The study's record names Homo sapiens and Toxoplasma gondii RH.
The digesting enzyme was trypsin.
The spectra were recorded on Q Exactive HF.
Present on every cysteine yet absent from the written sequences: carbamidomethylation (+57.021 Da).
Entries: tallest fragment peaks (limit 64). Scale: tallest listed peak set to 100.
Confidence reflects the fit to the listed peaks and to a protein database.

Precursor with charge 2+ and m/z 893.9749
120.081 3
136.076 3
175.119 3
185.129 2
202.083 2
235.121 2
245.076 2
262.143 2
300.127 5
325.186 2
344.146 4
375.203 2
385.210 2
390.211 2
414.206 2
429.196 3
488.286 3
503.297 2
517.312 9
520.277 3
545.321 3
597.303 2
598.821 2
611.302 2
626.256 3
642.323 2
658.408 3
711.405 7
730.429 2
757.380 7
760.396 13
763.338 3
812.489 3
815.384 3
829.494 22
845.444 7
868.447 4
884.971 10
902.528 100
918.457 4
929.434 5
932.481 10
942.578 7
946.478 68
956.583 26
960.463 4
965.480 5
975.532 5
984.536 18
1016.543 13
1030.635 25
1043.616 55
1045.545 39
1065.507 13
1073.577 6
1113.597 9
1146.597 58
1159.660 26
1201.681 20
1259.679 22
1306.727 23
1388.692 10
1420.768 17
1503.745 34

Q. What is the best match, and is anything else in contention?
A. AIVDELTVWQDTLQR (99%)

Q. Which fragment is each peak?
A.
175.12 → y1
185.13 → b2
344.15 → internal VDE
517.31 → y4
760.40 → y6
884.97 → parent-H2O++
946.48 → y7
1045.55 → y8
1146.60 → y9
1259.68 → y10
1503.75 → y12

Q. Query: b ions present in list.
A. b2.

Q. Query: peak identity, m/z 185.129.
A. That's b2 at m/z 185.129, in other words the first 2 residues (AI), charge 1+.

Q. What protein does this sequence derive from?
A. Uncharacterized protein (TGVEG_211460, V4YMX1, Toxoplasma gondii), residues 380 to 394 (other genes whose proteins hold it: 1).